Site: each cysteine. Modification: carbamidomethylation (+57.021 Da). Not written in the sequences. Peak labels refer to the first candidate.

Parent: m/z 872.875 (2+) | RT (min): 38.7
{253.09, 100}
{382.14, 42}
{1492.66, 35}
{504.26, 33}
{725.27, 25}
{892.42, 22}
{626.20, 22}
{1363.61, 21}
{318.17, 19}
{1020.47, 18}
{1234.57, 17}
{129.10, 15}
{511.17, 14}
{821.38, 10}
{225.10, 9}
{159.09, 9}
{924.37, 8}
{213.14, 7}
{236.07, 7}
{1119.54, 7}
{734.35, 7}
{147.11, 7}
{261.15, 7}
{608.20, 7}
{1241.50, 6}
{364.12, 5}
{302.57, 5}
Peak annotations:
147.11 → y1 +K
261.15 → y2 +N
318.17 → y3 +G
504.26 → y4 +W
734.35 → y6 +TE
821.38 → y7 +S
892.42 → y8 +A
1020.47 → y9 +Q
1119.54 → y10 +V
1234.57 → y11 +D
1363.61 → y12 +E
1492.66 → y13 +E
253.09 → b2 +DH
382.14 → b3 +E
511.17 → b4 +E
626.20 → b5 +D
725.27 → b6 +V
924.37 → b8 +QA
1241.50 → b11 +STE
129.10 → y1-H2O
364.12 → b3-H2O
608.20 → b5-H2O
225.10 → a2
159.09 → immonium W
Call: DHEEDVQASTEWGNK (confidence 99%)
Elemental formula: C72H105N21O30; Calculated monoisotopic mass: 1743.7336 Da; Cleavages seen: 12 of 14; Precursor neutral mass: 1743.735 Da; Order not fixed by the main ion series: D1-H2, T10-E11

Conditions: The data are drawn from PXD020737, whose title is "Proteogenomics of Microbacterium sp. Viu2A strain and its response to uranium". The sample material stems from Microbacterium sp. Shotgun proteomics of the bacterium Microbacterium sp. Viu2A exposed to 10 µM uranyl nitrate versus an unexposed control. Cells were sampled 30 min, 4 h and 24 h after exposure, and proteins were identified against a database derived from the strain's complete genome. For digestion, trypsin was used. Instrument = Q Exactive HF.